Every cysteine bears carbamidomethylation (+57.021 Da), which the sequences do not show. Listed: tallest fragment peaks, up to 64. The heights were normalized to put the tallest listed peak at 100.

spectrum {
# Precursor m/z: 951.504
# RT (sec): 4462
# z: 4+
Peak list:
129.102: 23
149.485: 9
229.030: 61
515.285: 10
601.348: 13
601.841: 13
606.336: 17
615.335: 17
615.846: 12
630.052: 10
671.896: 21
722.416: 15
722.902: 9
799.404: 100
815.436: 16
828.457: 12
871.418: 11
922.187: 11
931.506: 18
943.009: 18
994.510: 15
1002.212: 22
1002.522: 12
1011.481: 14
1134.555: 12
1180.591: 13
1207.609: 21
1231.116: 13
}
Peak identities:
799.404 y7
1002.212 b28 3+
671.896 b12 2+
1207.609 y11
943.009 b18-H2O 2+
931.506 b26 3+
615.335 b11 2+
606.336 b11-H2O 2+
815.436 b15 2+
722.416 b13 2+
994.510 y18 2+
1011.481 y9
1180.591 y22 2+
1231.116 y23 2+
515.285 b9 2+
Putative peptide: KSTTLRVDQSILTGESVSVIKHTDPVPDPRAVNQD - probable
Modified residues: none
Monoisotopic mass: 3801.9861 Da
Matched intensity: 62%
Source protein: Sarcoplasmic/endoplasmic reticulum calcium ATPase 2 (ATP2A2, P16615)
Position in protein: 169-203
Observed mass: 3801.987 Da
Residues whose order the peaks leave open: K1-Q9, S10-I11, G14-E15, S16-V17, S18-D24, P25-V26, P27-D28, P29-D35

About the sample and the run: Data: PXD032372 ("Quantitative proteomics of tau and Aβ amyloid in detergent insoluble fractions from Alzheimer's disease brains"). Biological source: Homo sapiens. Sample conditions: material: frontal cortex; clinical group: Alzheimer's disease. Proteins were proteolysed with Lys-N. For these measurements the instrument was Orbitrap Eclipse and fragmentation was done by HCD.